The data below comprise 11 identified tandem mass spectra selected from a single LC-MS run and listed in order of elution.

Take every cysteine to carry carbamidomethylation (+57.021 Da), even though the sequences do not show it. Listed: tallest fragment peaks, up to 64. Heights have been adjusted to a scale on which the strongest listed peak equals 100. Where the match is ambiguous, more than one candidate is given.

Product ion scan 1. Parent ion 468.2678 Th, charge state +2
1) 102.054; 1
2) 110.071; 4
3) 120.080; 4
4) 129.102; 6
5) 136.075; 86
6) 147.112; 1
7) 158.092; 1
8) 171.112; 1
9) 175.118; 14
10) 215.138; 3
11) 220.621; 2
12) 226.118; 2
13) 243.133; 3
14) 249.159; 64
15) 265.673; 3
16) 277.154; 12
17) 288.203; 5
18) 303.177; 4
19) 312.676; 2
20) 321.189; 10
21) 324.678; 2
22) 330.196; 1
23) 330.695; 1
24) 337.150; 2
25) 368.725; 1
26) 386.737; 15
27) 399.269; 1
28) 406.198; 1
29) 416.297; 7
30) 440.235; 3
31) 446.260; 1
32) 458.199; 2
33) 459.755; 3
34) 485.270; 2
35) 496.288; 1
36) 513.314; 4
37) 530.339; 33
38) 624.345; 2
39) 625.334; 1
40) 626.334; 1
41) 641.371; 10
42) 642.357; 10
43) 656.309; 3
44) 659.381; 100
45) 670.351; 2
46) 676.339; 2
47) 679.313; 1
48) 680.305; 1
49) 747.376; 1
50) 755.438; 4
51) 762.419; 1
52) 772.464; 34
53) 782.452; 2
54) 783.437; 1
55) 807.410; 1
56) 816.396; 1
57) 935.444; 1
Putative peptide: YLENKIR
Conf.: confident, 99%
Formula: C42H70N12O12; Precursor mass error: -2.7 ppm
Fragment assignments:
immonium E 102.05
immonium Y 136.08
y1-NH3 158.09
y1 175.12
internal-LE-CO 215.14
internal-LE 243.13
a2 249.16
y4++ 265.67
b2 277.15
y2 288.20
y5-H2O++ 321.19
y5++ 330.20
y6++ 386.74
y3-NH3 399.27
b3 406.20
y3 416.30
precursor-NH3++ 459.76
internal-LENK 485.27
y4-NH3 513.31
y4 530.34
y5-H2O 641.37
y5-NH3 642.36
y5 659.38
y6-NH3 755.44
y6 772.46
Apparently also in the isolation window: GIRDSFASEHGAR, 3+, precursor 468.23. Ions: b2 171.11, y3 303.18, y4 440.24, y6 656.31, b6 676.34, b7 747.38

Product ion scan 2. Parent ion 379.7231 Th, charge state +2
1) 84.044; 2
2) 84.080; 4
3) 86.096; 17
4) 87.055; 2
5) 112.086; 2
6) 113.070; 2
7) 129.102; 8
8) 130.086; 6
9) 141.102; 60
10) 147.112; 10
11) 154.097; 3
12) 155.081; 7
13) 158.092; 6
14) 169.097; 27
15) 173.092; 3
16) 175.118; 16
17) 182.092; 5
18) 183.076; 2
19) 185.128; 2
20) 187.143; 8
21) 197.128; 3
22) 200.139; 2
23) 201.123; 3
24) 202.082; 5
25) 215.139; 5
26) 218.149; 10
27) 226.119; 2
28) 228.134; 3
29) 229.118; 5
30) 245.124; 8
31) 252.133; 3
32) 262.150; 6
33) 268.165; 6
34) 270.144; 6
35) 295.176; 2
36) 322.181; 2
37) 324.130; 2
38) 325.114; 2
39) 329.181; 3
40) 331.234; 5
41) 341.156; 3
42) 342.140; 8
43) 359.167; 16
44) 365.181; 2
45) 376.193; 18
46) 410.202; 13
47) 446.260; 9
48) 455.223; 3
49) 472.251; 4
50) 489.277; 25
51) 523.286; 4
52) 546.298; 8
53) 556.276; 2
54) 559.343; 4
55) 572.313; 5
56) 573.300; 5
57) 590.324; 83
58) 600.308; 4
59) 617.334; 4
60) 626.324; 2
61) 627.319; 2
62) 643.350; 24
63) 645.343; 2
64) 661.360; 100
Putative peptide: QALDLAK
Conf.: fairly confident, 90%
Formula: C33H59N9O11; Precursor mass error: -2.3 ppm
Fragment assignments:
immonium Q-NH3 84.04
immonium K-NH3 84.08
immonium L/I 86.10
y1-H2O 129.10
y1-NH3 130.09
y1 147.11
b2-H2O 182.09
b2-NH3 183.08
y2-H2O 200.14
y2-NH3 201.12
y2 218.15
b3-H2O 295.18
y3 331.23
b4-H2O 410.20
y4 446.26
b5-H2O 523.29
y5 559.34

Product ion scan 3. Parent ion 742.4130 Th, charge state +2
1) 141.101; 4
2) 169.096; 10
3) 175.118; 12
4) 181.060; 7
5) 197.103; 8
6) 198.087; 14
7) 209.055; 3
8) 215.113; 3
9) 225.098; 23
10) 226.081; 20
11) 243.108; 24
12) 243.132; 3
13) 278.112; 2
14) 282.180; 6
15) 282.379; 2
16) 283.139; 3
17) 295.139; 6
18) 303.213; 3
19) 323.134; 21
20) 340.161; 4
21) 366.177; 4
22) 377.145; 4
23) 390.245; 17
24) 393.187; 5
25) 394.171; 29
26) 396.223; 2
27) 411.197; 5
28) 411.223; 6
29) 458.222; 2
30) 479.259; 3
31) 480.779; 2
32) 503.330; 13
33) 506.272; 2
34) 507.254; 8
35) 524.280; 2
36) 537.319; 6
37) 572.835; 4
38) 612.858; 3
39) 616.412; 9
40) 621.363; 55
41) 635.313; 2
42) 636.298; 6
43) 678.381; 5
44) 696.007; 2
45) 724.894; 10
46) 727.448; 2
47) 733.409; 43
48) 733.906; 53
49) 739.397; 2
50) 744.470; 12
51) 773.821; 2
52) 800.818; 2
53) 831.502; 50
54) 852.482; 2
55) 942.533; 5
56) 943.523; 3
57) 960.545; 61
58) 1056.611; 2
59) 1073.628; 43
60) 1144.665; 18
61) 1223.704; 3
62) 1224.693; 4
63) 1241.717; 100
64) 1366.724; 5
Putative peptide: QNPALESQIISKR
Conf.: confident, 99%
Formula: C63H110N20O21; Precursor mass error: -2.7 ppm
Fragment assignments:
internal-PA-CO 141.10
internal-PA 169.10
y1 175.12
a2 215.11
b2-H2O 225.10
b2-NH3 226.08
b2 243.11
internal-LE 243.13
internal-PAL 282.18
internal-NPA 283.14
y2 303.21
b3-NH3 323.13
b3 340.16
y3 390.25
b4-H2O 393.19
b4-NH3 394.17
internal-NPAL 396.22
b4 411.20
internal-PALE 411.22
internal-LESQ 458.22
y8++ 480.78
y4 503.33
b5-H2O 506.27
b5-NH3 507.25
b5 524.28
y9++ 537.32
y10++ 572.84
y5 616.41
y11++ 621.36
b6-H2O 635.31
b6-NH3 636.30
y12++ 678.38
y6-NH3 727.45
precursor-H2O++ 733.41
precursor-NH3++ 733.91
y6 744.47
y7 831.50
y8-H2O 942.53
y8-NH3 943.52
y8 960.55
y9-NH3 1056.61
y9 1073.63
y10 1144.67
y11-H2O 1223.70
y11-NH3 1224.69
y11 1241.72

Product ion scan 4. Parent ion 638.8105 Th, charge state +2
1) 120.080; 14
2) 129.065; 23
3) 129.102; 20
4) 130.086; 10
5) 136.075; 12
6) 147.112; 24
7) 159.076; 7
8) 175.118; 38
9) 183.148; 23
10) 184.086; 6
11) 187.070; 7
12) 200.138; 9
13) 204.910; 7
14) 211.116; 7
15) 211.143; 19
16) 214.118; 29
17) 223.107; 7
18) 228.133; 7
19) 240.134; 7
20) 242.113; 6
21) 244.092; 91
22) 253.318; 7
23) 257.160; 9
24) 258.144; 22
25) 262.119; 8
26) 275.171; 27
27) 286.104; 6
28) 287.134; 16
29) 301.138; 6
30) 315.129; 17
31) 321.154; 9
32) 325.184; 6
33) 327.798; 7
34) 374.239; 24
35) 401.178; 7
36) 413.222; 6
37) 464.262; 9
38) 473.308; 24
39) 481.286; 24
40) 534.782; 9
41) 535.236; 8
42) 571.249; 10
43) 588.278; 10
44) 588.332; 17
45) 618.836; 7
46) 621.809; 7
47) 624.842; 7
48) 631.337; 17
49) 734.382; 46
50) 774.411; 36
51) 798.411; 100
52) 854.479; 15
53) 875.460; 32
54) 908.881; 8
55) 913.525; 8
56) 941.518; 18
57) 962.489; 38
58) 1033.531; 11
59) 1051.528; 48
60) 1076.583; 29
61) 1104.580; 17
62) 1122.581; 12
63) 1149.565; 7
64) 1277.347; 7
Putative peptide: AGDASTWDVVQK
Conf.: confident, 99%
Formula: C55H85N15O20; Precursor mass error: -2.4 ppm
Fragment assignments:
b2 129.07
y1-H2O 129.10
y1-NH3 130.09
y1 147.11
b3 244.09
y2-H2O 257.16
y2-NH3 258.14
y2 275.17
a4 287.13
b4 315.13
y3 374.24
internal-WDV 401.18
y4 473.31
y5 588.33
y6 774.41
y7 875.46
y8 962.49
y9 1033.53

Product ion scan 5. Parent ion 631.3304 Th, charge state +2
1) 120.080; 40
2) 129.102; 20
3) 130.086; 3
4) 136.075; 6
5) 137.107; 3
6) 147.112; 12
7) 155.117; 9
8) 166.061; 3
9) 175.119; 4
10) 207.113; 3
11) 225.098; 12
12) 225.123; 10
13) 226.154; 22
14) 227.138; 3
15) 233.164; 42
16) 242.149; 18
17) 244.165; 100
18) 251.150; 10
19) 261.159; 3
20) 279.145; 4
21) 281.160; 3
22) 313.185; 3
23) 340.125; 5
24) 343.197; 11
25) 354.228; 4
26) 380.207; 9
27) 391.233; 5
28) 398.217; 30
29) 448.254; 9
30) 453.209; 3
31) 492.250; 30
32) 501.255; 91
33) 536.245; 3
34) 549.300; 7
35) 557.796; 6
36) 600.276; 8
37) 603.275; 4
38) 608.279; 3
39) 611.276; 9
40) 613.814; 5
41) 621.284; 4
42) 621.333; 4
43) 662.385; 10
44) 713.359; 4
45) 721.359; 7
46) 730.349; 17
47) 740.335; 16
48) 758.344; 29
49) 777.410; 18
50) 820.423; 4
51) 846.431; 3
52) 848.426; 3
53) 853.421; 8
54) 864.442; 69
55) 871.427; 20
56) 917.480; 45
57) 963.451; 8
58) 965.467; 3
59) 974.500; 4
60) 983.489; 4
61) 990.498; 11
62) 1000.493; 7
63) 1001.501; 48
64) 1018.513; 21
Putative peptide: FIHSDLTGFPK
Conf.: confident, 99%
Formula: C60H88N14O16; Precursor mass error: -3.2 ppm
Fragment assignments:
immonium F 120.08
y1-H2O 129.10
y1-NH3 130.09
y1 147.11
internal-HS 225.10
y2-H2O 226.15
y2-NH3 227.14
a2 233.16
y2 244.17
internal-IH 251.15
b2 261.16
internal-HSD 340.13
b3-H2O 380.21
y3 391.23
b3 398.22
y4 448.25
internal-IHSD 453.21
y9-H2O++ 492.25
y9++ 501.26
y5 549.30
y10++ 557.80
b5 600.28
y6 662.39
b6 713.36
y7 777.41
y8-H2O 846.43
b8-H2O 853.42
y8 864.44
b8 871.43
y9-H2O 983.49
b9-H2O 1000.49
y9 1001.50

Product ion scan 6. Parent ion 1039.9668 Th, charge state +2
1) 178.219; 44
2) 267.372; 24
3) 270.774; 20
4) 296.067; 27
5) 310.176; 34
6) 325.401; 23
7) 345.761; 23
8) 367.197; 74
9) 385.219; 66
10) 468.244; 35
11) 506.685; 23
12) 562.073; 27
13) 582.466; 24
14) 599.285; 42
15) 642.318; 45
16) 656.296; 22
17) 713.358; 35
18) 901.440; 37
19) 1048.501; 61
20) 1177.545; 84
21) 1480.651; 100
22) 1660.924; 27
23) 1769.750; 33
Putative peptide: RIDAGEASTFESTDMTGYK
Conf.: confident, 99%
Formula: C87H135N23O34S; Precursor mass error: -3.5 ppm
Fragment assignments:
y2 310.18
y3 367.20
b3 385.22
y4 468.24
y5 599.29
b6 642.32
b7 713.36
b9 901.44
b10 1048.50
b11 1177.55
b14 1480.65
b17 1769.75

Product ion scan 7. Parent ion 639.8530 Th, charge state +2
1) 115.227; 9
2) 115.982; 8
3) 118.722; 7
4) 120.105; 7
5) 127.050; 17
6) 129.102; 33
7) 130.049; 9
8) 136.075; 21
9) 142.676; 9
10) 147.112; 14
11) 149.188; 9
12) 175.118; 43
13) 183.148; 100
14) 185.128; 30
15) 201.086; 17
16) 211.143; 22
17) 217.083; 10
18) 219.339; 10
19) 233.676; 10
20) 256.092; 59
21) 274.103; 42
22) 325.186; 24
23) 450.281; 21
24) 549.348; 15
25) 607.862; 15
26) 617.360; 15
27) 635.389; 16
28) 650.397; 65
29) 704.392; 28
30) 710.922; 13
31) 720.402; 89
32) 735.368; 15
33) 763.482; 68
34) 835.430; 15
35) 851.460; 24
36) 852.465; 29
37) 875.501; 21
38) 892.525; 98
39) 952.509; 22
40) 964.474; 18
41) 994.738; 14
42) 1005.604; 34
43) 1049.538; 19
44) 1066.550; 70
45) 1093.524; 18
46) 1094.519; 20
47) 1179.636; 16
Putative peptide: GSEIELTVFRK
Conf.: confident, 99%
Formula: C57H95N15O18; Precursor mass error: -5.1 ppm
Fragment assignments:
b2-H2O 127.05
y1-H2O 129.10
y1 147.11
b3-H2O 256.09
b3 274.10
y3 450.28
y4 549.35
y5 650.40
y6 763.48
y7-NH3 875.50
y7 892.53
y8 1005.60

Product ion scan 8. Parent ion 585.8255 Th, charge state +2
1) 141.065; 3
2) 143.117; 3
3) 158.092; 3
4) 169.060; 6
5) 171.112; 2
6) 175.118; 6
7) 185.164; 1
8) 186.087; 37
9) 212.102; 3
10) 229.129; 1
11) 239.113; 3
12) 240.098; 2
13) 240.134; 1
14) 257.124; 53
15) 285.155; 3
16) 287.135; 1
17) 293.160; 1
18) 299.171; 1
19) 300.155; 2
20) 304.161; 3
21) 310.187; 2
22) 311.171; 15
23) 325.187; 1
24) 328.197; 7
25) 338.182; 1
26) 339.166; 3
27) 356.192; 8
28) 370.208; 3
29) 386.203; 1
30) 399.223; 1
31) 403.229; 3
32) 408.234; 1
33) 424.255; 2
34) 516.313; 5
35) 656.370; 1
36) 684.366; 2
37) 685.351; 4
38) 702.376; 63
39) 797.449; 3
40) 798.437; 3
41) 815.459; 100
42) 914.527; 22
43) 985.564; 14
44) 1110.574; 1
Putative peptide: IANGLDGLLER
Conf.: confident, 99%
Formula: C50H87N15O17; Precursor mass error: -3.4 ppm
Fragment assignments:
internal-GL-CO 143.12
y1-NH3 158.09
internal-GL 171.11
y1 175.12
internal-AN 186.09
internal-NGL 285.16
y2-NH3 287.14
b3 299.17
y2 304.16
a4 328.20
b4-H2O 338.18
b4-NH3 339.17
b4 356.19
internal-LDGL 399.22
y7++ 408.23
y6-H2O 684.37
y6-NH3 685.35
y6 702.38
y7-H2O 797.45
y7-NH3 798.44
y7 815.46

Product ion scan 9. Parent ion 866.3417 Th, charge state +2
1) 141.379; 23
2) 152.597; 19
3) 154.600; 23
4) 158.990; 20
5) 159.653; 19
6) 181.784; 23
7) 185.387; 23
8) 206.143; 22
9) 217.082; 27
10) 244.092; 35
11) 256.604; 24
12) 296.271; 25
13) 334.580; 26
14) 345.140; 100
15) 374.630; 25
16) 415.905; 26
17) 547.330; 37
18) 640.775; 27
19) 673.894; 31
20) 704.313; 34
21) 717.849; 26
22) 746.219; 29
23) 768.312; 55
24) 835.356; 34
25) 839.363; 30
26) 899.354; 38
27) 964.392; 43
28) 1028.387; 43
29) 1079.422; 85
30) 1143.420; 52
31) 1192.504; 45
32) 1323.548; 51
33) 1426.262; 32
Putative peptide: TDQMLDEMCATM[Oxidation]GGR
Conf.: fairly confident, 90%
Formula: C65H110N20O27S4; Precursor mass error: -2.5 ppm
Fragment assignments:
b2 217.08
b3 345.14
y7-CH4SO 704.31
y7 768.31
y8-CH4SO 835.36
y8 899.35
y9-CH4SO 964.39
y9 1028.39
y10-CH4SO 1079.42
y10 1143.42
y11-CH4SO 1192.50
y12-CH4SO 1323.55

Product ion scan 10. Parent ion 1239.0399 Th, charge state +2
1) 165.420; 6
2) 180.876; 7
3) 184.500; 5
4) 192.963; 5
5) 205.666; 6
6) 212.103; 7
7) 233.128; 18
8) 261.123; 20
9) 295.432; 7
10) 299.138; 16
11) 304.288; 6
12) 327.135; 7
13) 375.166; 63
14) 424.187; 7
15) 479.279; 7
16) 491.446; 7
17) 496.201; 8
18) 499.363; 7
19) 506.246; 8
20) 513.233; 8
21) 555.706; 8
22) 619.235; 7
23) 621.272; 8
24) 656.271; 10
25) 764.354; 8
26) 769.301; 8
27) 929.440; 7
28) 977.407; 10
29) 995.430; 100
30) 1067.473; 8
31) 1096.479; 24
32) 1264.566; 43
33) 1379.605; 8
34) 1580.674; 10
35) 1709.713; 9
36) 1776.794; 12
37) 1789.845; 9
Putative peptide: YYPYNPVSDNPATPNYDETEK
Conf.: fairly confident, 90%
Formula: C111H153N25O40; Precursor mass error: -2.2 ppm
Fragment assignments:
internal-NP 212.10
internal-YP-CO 233.13
internal-YP 261.12
a2 299.14
b2 327.14
internal-PYN 375.17
b3 424.19
y4 506.25
internal-PVSDN 513.23
internal-PNYDE 619.24
y5 621.27
y8 995.43
y19-NH3++ 1067.47
y9 1096.48
y11 1264.57
y14 1580.67
y16 1776.79

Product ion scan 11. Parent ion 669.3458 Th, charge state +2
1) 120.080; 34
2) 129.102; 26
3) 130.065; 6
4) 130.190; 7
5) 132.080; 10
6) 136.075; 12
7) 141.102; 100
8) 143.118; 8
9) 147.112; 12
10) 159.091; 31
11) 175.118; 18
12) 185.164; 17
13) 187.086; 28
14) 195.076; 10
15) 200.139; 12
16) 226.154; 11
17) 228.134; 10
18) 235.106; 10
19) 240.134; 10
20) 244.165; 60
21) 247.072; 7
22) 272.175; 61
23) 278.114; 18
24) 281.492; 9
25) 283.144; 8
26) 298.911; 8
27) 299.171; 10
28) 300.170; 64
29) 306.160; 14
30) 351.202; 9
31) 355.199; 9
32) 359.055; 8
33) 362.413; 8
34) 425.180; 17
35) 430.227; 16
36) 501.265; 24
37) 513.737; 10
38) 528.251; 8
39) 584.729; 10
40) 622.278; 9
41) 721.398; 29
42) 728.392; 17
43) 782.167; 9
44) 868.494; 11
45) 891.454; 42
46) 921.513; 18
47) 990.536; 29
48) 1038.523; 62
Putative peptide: LWFYNIAGEPK
Conf.: confident, 99%
Formula: C66H92N14O16; Precursor mass error: -3.4 ppm
Fragment assignments:
immonium F 120.08
y1-H2O 129.10
immonium Y 136.08
y1 147.11
immonium W 159.09
internal-NI-CO 200.14
y2-H2O 226.15
internal-NI 228.13
y2 244.17
a2 272.18
internal-YN 278.11
internal-NIA 299.17
b2 300.17
y3-H2O 355.20
internal-FYN 425.18
y4 430.23
y5 501.27
y7 728.39
y8 891.45
y9 1038.52

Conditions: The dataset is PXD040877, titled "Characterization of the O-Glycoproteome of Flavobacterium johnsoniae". The sample was sourced from Flavobacterium johnsoniae UW101. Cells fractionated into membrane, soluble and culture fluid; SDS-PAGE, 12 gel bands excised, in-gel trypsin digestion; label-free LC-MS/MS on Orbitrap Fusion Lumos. The sample: strain: UW101; extract: SDS-PAGE gel bands, trypsin digest. Protein cleavage by trypsin. Instrument: Orbitrap Fusion Lumos.